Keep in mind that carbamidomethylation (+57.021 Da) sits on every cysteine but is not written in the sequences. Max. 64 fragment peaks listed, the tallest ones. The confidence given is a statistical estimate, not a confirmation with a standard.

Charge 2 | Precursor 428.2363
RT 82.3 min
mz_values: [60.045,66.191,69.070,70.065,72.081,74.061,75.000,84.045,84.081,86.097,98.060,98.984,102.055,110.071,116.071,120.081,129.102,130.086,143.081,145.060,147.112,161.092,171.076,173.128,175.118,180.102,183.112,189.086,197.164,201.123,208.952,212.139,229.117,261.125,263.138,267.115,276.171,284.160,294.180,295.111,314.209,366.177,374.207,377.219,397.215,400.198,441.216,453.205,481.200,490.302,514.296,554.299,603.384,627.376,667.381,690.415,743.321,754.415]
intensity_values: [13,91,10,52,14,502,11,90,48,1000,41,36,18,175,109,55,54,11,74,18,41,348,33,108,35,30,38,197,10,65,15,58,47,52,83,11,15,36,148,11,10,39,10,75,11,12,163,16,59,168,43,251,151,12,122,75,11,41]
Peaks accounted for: 147.112 y1 +K; 294.180 y2 +F; 441.216 y3 +M(+15.99); 554.299 y4 +L; 667.381 y5 +I; 754.415 y6 +S; 189.086 b2 +TS; 129.102 y1-18; 130.086 y1-17; 276.171 y2-18; 377.219 y3-64; 490.302 y4-64; 603.384 y5-64; 690.415 y6-64; 171.076 b2-18; 284.160 b3-18; 74.061 a1; 161.092 a2; 173.128 internal SI-28; 183.112 internal SI-18; 201.123 internal SI; 261.125 internal LM(+15.99); 267.115 internal M(+15.99)F-28; 295.111 internal M(+15.99)F; 314.209 internal SIL; 374.207 internal ILM(+15.99); 60.045 Imm-S; 84.081 Imm-K-17; 86.097 Imm-L/I; 120.081 Imm-F
Assignment: TSILM(+15.99)FK [secure, 99%]
Formula: C39H66N8O11S
Error: +1.0 ppm
Share of listed intensity explained: 76%
Backbone bonds with an ion: 6 of 6
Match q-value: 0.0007
Source protein: Serine/threonine-protein kinase RIO1 (Riok1, Q922Q2)
Location: 211-217
Organism: Mus musculus
Residues whose order the peaks leave open: none

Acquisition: Organism of origin: Mus musculus. The sample was digested using trypsin. Instrument of acquisition: Q Exactive Plus.